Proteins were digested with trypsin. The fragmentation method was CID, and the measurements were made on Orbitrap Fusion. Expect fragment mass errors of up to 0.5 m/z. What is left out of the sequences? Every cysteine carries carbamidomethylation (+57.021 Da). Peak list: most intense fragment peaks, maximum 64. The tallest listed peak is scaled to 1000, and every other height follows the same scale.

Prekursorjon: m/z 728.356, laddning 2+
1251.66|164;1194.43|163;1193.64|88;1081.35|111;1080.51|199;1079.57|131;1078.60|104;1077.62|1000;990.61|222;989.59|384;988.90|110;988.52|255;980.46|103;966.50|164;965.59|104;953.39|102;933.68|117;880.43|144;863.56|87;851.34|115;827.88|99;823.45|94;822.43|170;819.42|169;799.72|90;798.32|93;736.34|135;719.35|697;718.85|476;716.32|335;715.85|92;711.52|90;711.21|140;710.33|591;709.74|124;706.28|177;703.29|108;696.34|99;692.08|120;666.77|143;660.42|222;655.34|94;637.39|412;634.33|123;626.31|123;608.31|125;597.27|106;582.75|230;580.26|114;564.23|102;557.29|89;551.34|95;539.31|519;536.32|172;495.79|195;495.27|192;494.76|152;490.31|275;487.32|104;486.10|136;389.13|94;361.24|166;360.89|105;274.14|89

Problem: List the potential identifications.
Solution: GFSSPEDVFTTLR [0.99]

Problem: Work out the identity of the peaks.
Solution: b3-H2O 274.14 | b4-H2O 361.24 | y4 490.31 | y9++ 539.31 | y11++ 626.31 | y5 637.39 | parent-H2O++ 719.35 | y6 736.34 | b8 819.42 | b9 966.50 | y8 980.46 | y9 1077.62 | y9 isotope 1078.60 | y11 1251.66

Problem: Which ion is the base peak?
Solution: m/z 1077.62: y9, the last 9 residues (PEDVFTTLR), charge 1+.

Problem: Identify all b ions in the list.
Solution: b8 and b9.